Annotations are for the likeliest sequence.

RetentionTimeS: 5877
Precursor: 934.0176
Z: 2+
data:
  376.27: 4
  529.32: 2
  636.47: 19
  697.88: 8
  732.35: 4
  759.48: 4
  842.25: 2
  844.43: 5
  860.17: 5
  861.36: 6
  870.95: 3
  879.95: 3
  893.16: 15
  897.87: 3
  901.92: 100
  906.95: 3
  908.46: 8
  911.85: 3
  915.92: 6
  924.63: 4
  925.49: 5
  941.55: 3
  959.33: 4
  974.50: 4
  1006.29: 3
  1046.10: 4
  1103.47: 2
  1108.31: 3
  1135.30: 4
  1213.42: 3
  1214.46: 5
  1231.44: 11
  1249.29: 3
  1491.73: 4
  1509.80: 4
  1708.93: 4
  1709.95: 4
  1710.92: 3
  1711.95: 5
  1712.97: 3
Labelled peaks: 908.46 y7, 1491.73 b13, 732.35 y5-H2O, 759.48 b5, 959.33 b7, 376.27 y1, 941.55 b7-H2O, 842.25 b6-H2O, 529.32 b3
Candidate peptides:
- (+229.16)-DIATETVGTGIM(+15.99)GK(+229.16) (90%)
Elemental formula: C74[13C]8H141N17[15N]2O27S
Calculated mass: 1866.0174 Da
Matched intensity: 13%
Bonds covered: 4 of 13
Protein's organism: Homo sapiens

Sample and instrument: Sample: Homo sapiens. Experimental condition: run type: fraction series; material: hiPSC-derived pancreatic endocrine cells and adult pancreatic islets (mixed in TMT pool); extract: basic pH reversed-phase peptide fraction. Protease used: trypsin. Acquired on Orbitrap Fusion with CID. Low-resolution MS/MS; allow 0.5 m/z on fragment masses.